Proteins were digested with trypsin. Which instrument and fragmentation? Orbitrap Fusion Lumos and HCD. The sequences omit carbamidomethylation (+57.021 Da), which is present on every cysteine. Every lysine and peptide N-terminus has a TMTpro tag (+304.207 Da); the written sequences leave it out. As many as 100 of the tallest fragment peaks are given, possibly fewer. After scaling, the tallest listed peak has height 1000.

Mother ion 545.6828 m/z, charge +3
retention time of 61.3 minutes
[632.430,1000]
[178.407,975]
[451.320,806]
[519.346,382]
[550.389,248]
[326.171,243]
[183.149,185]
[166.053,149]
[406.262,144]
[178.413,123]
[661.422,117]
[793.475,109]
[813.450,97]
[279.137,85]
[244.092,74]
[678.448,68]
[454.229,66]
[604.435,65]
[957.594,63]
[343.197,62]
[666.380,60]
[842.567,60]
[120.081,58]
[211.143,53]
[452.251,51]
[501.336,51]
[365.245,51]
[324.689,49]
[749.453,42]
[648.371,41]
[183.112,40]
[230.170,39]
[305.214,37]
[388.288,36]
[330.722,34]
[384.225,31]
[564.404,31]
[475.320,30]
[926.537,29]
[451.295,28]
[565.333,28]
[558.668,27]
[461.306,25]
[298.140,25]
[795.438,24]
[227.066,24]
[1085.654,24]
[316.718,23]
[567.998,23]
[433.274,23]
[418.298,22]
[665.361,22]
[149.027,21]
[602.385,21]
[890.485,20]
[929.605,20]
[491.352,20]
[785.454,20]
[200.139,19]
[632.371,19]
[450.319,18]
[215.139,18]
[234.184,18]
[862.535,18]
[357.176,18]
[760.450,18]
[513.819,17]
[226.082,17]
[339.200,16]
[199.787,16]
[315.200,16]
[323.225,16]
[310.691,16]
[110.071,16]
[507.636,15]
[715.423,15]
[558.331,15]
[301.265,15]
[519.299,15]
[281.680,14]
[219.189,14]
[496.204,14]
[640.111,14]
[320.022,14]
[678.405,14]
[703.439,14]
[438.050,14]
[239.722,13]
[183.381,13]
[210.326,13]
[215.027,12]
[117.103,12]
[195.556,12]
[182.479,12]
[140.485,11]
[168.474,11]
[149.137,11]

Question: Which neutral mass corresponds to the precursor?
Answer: Subtract 1.00728 from the m/z and multiply the result by 3: 1634.027 Da.

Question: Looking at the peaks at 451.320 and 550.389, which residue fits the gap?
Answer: A difference of 99.069 is observed; it matches valine (V), residue mass 99.068.

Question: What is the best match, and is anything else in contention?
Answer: TILPIDQVK
Posterior probability: 99%
Runners-up: none

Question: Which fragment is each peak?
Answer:
int LP-CO: 183.149
int LP: 211.143
int DQ: 244.092
cleaved tag: 305.214
int PID: 326.171
int IDQ: 357.176
b(1): 406.262
y(1): 451.320
int PIDQ: 454.229
a(2): 491.352
b(2)-H2O: 501.336
b(2): 519.346
y(2): 550.389
a(3): 604.435
b(3): 632.430
y(3)-NH3: 661.422
y(3): 678.448
y(4): 793.475
b(5): 842.567
a(6): 929.605
b(6): 957.594
b(7): 1085.654

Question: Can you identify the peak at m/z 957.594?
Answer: It is b(6) at m/z 957.594: the first 6 residues (TILPID), charge 1+.

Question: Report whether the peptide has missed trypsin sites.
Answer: Missed cleavages: none.